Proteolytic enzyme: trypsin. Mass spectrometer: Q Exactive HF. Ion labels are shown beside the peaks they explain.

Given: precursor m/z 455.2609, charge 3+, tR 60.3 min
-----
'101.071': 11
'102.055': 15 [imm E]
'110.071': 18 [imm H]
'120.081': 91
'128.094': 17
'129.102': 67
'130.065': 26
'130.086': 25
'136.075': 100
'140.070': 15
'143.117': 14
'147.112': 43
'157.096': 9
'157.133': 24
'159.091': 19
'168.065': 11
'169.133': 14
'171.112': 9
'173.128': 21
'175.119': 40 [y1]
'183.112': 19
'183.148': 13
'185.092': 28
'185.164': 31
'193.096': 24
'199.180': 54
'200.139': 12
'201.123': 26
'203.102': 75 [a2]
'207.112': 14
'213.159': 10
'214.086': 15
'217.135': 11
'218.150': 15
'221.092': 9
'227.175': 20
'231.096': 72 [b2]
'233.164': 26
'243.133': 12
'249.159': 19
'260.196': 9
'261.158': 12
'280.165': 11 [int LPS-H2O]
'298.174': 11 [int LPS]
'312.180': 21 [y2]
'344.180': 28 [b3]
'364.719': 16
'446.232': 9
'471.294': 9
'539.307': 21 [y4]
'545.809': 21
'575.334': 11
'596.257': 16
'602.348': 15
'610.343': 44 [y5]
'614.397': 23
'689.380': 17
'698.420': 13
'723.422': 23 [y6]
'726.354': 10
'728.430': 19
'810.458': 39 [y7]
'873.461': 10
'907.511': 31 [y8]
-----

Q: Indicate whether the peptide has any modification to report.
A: No, nothing to report.

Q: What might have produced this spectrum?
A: TELLPSIANLHR (prob. 0.99)